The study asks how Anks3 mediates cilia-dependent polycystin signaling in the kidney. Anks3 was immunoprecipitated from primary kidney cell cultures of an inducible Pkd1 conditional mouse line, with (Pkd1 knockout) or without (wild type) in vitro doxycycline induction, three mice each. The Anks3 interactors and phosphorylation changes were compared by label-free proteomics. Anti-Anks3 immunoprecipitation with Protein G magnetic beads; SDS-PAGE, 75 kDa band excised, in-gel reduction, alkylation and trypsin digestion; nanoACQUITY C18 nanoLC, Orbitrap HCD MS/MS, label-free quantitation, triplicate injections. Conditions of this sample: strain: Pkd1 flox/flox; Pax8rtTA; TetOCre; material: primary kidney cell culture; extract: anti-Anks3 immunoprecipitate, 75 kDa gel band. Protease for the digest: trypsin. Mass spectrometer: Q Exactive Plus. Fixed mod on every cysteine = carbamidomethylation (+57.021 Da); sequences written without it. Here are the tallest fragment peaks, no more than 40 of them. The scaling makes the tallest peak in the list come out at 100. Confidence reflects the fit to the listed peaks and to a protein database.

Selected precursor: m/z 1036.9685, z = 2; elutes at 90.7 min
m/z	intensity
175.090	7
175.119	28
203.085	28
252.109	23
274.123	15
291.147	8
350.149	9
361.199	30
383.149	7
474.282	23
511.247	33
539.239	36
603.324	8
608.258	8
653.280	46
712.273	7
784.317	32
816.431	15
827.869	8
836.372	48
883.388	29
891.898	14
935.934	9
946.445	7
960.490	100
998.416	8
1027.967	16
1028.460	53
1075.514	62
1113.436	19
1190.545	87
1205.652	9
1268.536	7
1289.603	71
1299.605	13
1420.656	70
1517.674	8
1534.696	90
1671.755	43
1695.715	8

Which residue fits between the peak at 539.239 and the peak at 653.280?
A residue mass of 114.043, that of asparagine (N), matches the observed gap of 114.041.

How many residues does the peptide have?
19 residues long.

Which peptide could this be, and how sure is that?
MAAQHNMVDDGSGGVEIWR
Estimated confidence: 99%

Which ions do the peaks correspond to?
960.490 is y9, 1534.696 is y14, 1190.545 is y11, 1289.603 is y12, 1420.656 is y13, 1075.514 is y10, 1028.460 is precursor-NH3²⁺, 836.372 is y15²⁺, 653.280 is b6, 1671.755 is y15, 539.239 is b5, 511.247 is a5, 784.317 is b7, 361.199 is y2, 883.388 is b8, 175.119 is y1, 203.085 is b2, 252.109 is int(HN), 474.282 is y3, 1113.436 is b10, 1027.967 is precursor-H2O²⁺, 274.123 is b3, 816.431 is y7, 891.898 is y16-NH3²⁺, 935.934 is y17²⁺, 1695.715 is b17-NH3, 998.416 is b9, 827.869 is y15-NH3²⁺, 603.324 is y4, 1517.674 is y14-NH3, 175.090 is a2, 383.149 is int(HNM)

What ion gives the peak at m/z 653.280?
m/z 653.280 is assigned as b6, that is, the first 6 residues (MAAQHN), charge 1+.